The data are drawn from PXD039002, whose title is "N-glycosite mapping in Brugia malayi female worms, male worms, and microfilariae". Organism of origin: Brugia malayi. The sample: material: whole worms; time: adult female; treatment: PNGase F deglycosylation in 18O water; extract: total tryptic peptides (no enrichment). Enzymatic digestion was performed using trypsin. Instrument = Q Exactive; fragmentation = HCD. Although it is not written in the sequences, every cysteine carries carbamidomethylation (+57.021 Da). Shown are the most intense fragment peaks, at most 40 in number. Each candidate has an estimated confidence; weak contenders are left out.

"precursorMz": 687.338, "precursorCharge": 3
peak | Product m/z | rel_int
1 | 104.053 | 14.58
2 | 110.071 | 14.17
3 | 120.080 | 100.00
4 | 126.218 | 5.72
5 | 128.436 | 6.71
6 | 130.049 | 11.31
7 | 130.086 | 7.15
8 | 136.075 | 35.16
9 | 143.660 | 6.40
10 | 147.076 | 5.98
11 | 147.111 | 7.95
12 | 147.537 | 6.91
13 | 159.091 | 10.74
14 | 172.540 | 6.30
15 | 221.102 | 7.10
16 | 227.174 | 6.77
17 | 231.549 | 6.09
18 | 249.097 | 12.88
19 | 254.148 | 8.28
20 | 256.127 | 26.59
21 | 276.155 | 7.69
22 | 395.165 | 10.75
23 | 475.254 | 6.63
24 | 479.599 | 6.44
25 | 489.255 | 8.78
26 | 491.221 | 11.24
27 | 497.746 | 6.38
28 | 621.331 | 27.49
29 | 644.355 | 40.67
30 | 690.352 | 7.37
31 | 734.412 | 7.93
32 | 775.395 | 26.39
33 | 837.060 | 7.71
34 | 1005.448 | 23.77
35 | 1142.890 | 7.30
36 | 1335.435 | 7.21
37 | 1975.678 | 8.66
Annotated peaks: 104.053 is imm M; 110.071 is imm H; 120.080 is imm F; 130.086 is y1-NH3; 147.111 is y1; 227.174 is int. IL; 249.097 is b2-NH3; 256.127 is int. PAS; 276.155 is y2; 395.165 is b3; 491.221 is b4-NH3; 621.331 is b5; 644.355 is y6; 734.412 is b6; 775.395 is y7; 1005.448 is y9
Match: QHEILLSSFDDMPASLEK
Posterior probability: 90%
Mods: none
Calculated mass: 2058.9932 Da
Explained intensity: 65%
Cleavages seen: 8 of 17
Source protein: Calponin-homology (CH) domain-containing protein (Bm7639, A0A4E9FH07)
Species: Brugia malayi
Measured neutral mass: 2058.992 Da